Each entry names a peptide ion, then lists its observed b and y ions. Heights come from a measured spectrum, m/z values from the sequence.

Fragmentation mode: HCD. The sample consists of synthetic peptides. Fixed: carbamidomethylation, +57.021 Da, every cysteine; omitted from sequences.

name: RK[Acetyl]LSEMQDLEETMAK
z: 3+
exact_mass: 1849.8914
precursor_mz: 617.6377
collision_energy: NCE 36
data:
  - [147.1128, 100, "y1"]
  - [218.1499, 120, "y2"]
  - [327.2139, 40, "b2"]
  - [349.1904, 110, "y3"]
  - [440.2980, 150, "b3"]
  - [450.2381, 130, "y4"]
  - [527.3300, 130, "b4"]
  - [579.2807, 130, "y5"]
  - [656.3726, 1000, "b5"]
  - [708.3232, 220, "y6"]
  - [787.4131, 210, "b6"]
  - [821.4073, 110, "y7"]
  - [936.4343, 250, "y8"]
  - [1030.4987, 280, "b8"]
  - [1064.4928, 30, "y9"]

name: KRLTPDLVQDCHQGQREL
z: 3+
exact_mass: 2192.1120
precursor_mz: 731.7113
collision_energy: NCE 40
data:
  - [132.1019, 30, "y1"]
  - [209.1264, 20, "y3^2+"]
  - [250.1712, 20, "b4^2+"]
  - [285.2033, 80, "b2"]
  - [298.6976, 10, "b5^2+"]
  - [356.2110, 270, "b6^2+"]
  - [398.2874, 20, "b3"]
  - [412.7531, 120, "b7^2+"]
  - [417.2456, 80, "y3"]
  - [434.2252, 80, "y7^2+"]
  - [462.2873, 20, "b8^2+"]
  - [499.3351, 100, "b4"]
  - [514.2405, 40, "y8^2+"]
  - [545.3042, 50, "y4"]
  - [571.7540, 20, "y9^2+"]
  - [583.8300, 10, "b10^2+"]
  - [602.3256, 470, "y5"]
  - [711.4148, 1000, "b6"]
  - [730.3842, 380, "y6"]
  - [732.3748, 30, "b12^2+"]
  - [824.4988, 320, "b7"]
  - [867.4431, 180, "y7"]
  - [923.5673, 90, "b8"]
  - [1027.4738, 170, "y8"]
  - [1051.6259, 20, "b9"]
  - [1142.5007, 100, "y9"]
  - [1166.6528, 120, "b10"]
  - [1270.5593, 70, "y10"]

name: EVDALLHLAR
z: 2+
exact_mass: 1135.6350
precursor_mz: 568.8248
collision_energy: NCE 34
data:
  - [175.1190, 200, "y1"]
  - [229.1183, 90, "b2"]
  - [246.1561, 180, "y2"]
  - [305.1952, 110, "y5^2+"]
  - [344.1452, 140, "b3"]
  - [359.2401, 270, "y3"]
  - [361.7372, 90, "y6^2+"]
  - [397.2558, 130, "y7^2+"]
  - [415.1823, 130, "b4"]
  - [446.2504, 10, "b8^2+"]
  - [454.7693, 140, "y8^2+"]
  - [496.2990, 890, "y4"]
  - [504.3035, 60, "y9^2+"]
  - [528.2664, 50, "b5"]
  - [609.3831, 910, "y5"]
  - [641.3505, 10, "b6"]
  - [722.4672, 460, "y6"]
  - [778.4094, 30, "b7"]
  - [793.5043, 370, "y7"]
  - [891.4935, 60, "b8"]
  - [908.5312, 1000, "y8"]
  - [1007.5997, 30, "y9"]

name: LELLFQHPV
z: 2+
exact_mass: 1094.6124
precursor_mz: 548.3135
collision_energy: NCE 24
data:
  - [215.1390, 490, "y2"]
  - [243.1339, 980, "b2"]
  - [314.1661, 20, "y5^2+"]
  - [352.1979, 140, "y3"]
  - [356.2180, 550, "b3"]
  - [370.7081, 20, "y6^2+"]
  - [427.2502, 190, "y7^2+"]
  - [469.3021, 140, "b4"]
  - [480.2565, 150, "y4"]
  - [491.7715, 40, "y8^2+"]
  - [616.3705, 30, "b5"]
  - [627.3250, 760, "y5"]
  - [740.4090, 570, "y6"]
  - [744.4291, 30, "b6"]
  - [853.4930, 1000, "y7"]
  - [881.4880, 50, "b7"]
  - [982.5356, 140, "y8"]

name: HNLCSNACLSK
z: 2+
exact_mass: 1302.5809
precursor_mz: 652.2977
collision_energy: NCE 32
data:
  - [147.1128, 210, "y1"]
  - [234.1448, 530, "y2"]
  - [252.1091, 1000, "b2"]
  - [347.2289, 190, "y3"]
  - [363.6530, 30, "b6^2+"]
  - [365.1932, 180, "b3"]
  - [399.1716, 240, "b7^2+"]
  - [470.2048, 10, "y8^2+"]
  - [479.1869, 20, "b8^2+"]
  - [507.2596, 240, "y4"]
  - [525.2238, 140, "b4"]
  - [526.7468, 10, "y9^2+"]
  - [578.2966, 120, "y5"]
  - [579.2449, 10, "b10^2+"]
  - [612.2559, 50, "b5"]
  - [692.3396, 90, "y6"]
  - [726.2988, 120, "b6"]
  - [779.3716, 240, "y7"]
  - [797.3359, 300, "b7"]
  - [939.4023, 430, "y8"]
  - [957.3666, 270, "b8"]
  - [1052.4863, 560, "y9"]
  - [1070.4506, 120, "b9"]
  - [1157.4827, 60, "b10"]
  - [1166.5293, 500, "y10"]

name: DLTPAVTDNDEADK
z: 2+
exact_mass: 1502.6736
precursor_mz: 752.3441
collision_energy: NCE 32
data:
  - [147.1128, 220, "y1"]
  - [229.1183, 640, "b2"]
  - [262.1397, 70, "y2"]
  - [330.1660, 260, "b3"]
  - [333.1768, 130, "y3"]
  - [462.2195, 100, "y4"]
  - [577.2464, 30, "y5"]
  - [587.7648, 1000, "y11^2+"]
  - [597.3243, 40, "b6"]
  - [638.2886, 140, "y12^2+"]
  - [691.2893, 170, "y6"]
  - [806.3163, 220, "y7"]
  - [907.3640, 800, "y8"]
  - [1006.4324, 580, "y9"]
  - [1077.4695, 390, "y10"]
  - [1174.5222, 870, "y11"]
  - [1275.5699, 40, "y12"]

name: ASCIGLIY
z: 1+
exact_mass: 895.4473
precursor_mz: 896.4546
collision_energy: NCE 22
data:
  - [295.1652, 20, "y2"]
  - [319.1071, 90, "b3"]
  - [432.1911, 110, "b4"]
  - [465.2708, 30, "y4"]
  - [489.2126, 140, "b5"]
  - [578.3548, 70, "y5"]
  - [602.2966, 920, "b6"]
  - [715.3807, 1000, "b7"]
  - [738.3855, 50, "y6"]

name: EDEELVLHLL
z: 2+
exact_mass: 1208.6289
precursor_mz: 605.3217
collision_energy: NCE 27
data:
  - [132.1019, 110, "y1"]
  - [245.0768, 320, "b2"]
  - [245.1860, 130, "y2"]
  - [374.1194, 180, "b3"]
  - [382.2449, 520, "y3"]
  - [483.2324, 80, "b8^2+"]
  - [495.3289, 700, "y4"]
  - [503.1620, 160, "b4"]
  - [594.3973, 1000, "y5"]
  - [616.2460, 110, "b5"]
  - [707.4814, 650, "y6"]
  - [836.5240, 360, "y7"]
  - [965.5666, 270, "y8"]

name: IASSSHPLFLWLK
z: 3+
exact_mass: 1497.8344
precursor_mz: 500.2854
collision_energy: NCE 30
data:
  - [147.1128, 220, "y1"]
  - [185.1284, 280, "b2"]
  - [260.1969, 150, "y2"]
  - [446.2762, 110, "y3"]
  - [458.7864, 60, "y7^2+"]
  - [527.3159, 180, "y8^2+"]
  - [559.3602, 70, "y4"]
  - [570.8318, 70, "y9^2+"]
  - [614.3478, 140, "y10^2+"]
  - [657.8639, 890, "y11^2+"]
  - [680.3362, 20, "b7"]
  - [693.3824, 1000, "y12^2+"]
  - [706.4286, 100, "y5"]
  - [819.5127, 60, "y6"]
  - [916.5655, 800, "y7"]
  - [940.4887, 120, "b9"]
  - [1053.6244, 40, "y8"]
  - [1140.6564, 30, "y9"]
  - [1227.6885, 10, "y10"]
  - [1239.6521, 50, "b11"]

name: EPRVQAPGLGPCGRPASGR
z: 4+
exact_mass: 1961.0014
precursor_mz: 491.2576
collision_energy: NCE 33
data:
  - [175.1190, 60, "y1"]
  - [227.1026, 20, "b2"]
  - [319.8276, 80, "y9^3+"]
  - [338.8348, 40, "y10^3+"]
  - [350.6961, 40, "y7^2+"]
  - [427.8875, 350, "y13^3+"]
  - [430.7114, 100, "y8^2+"]
  - [479.2378, 360, "y9^2+"]
  - [487.2623, 90, "y5"]
  - [507.7485, 790, "y10^2+"]
  - [564.2905, 280, "y11^2+"]
  - [579.3093, 20, "y17^3+"]
  - [592.8013, 790, "y12^2+"]
  - [610.3307, 70, "b5"]
  - [611.6602, 40, "y18^3+"]
  - [641.3277, 1000, "y13^2+"]
  - [676.8463, 70, "y14^2+"]
  - [681.3679, 140, "b6"]
  - [835.4421, 80, "b8"]

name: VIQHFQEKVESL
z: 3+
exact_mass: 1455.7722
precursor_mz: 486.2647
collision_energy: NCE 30
data:
  - [110.0706, 281, "immonium H"]
  - [132.1019, 406, "y1"]
  - [213.1598, 469, "b2"]
  - [219.1339, 500, "y2"]
  - [341.2183, 62, "b3"]
  - [348.1765, 109, "y3"]
  - [447.2449, 78, "y4"]
  - [478.2773, 109, "b4"]
  - [505.7745, 172, "b8^2+"]
  - [555.3087, 62, "b9^2+"]
  - [558.7878, 719, "y9^2+"]
  - [575.3399, 188, "y5"]
  - [619.8300, 78, "b10^2+"]
  - [622.8171, 641, "y10^2+"]
  - [625.3456, 94, "b5"]
  - [663.3461, 94, "b11^2+"]
  - [679.3591, 1000, "y11^2+"]
  - [704.3825, 203, "y6"]
  - [832.4411, 94, "y7"]
  - [882.4468, 125, "b7"]
  - [979.5095, 359, "y8"]
  - [1116.5684, 156, "y9"]

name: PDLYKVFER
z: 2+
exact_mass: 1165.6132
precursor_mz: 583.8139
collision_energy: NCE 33
data:
  - [175.1190, 320, "y1"]
  - [213.0870, 920, "b2"]
  - [304.1616, 30, "y2"]
  - [326.1711, 510, "b3"]
  - [339.7003, 60, "y5^2+"]
  - [421.2320, 90, "y6^2+"]
  - [451.2299, 310, "y3"]
  - [477.7740, 230, "y7^2+"]
  - [535.2875, 340, "y8^2+"]
  - [550.2984, 630, "y4"]
  - [678.3933, 990, "y5"]
  - [716.3978, 40, "b6"]
  - [841.4567, 1000, "y6"]
  - [954.5407, 560, "y7"]
  - [1069.5676, 480, "y8"]

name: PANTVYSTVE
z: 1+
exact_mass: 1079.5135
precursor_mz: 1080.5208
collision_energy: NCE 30
data:
  - [169.0972, 194, "b2"]
  - [247.1288, 31, "y2"]
  - [283.1401, 898, "b3"]
  - [384.1878, 1000, "b4"]
  - [435.2086, 41, "y4"]
  - [483.2562, 561, "b5"]
  - [646.3195, 347, "b6"]
  - [697.3403, 41, "y6"]
  - [733.3515, 92, "b7"]
  - [798.3880, 214, "y7"]
  - [834.3992, 82, "b8"]

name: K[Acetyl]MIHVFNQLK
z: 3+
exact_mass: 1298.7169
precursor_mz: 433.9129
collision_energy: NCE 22
data:
  - [147.1128, 190, "y1"]
  - [260.1969, 40, "y2"]
  - [276.6518, 460, "b4^2+"]
  - [302.1533, 140, "b2"]
  - [325.1870, 40, "y5^2+"]
  - [326.1860, 280, "b5^2+"]
  - [374.7213, 310, "y6^2+"]
  - [388.2554, 30, "y3"]
  - [399.7202, 20, "b6^2+"]
  - [415.2374, 100, "b3"]
  - [443.2507, 420, "y7^2+"]
  - [456.7416, 100, "b7^2+"]
  - [499.7927, 1000, "y8^2+"]
  - [502.2984, 380, "y4"]
  - [520.7709, 270, "b8^2+"]
  - [552.2963, 750, "b4"]
  - [565.3130, 910, "y9^2+"]
  - [649.3668, 960, "y5"]
  - [651.3647, 90, "b5"]
  - [748.4352, 380, "y6"]
  - [885.4941, 30, "y7"]
  - [912.4760, 70, "b7"]
  - [1040.5345, 120, "b8"]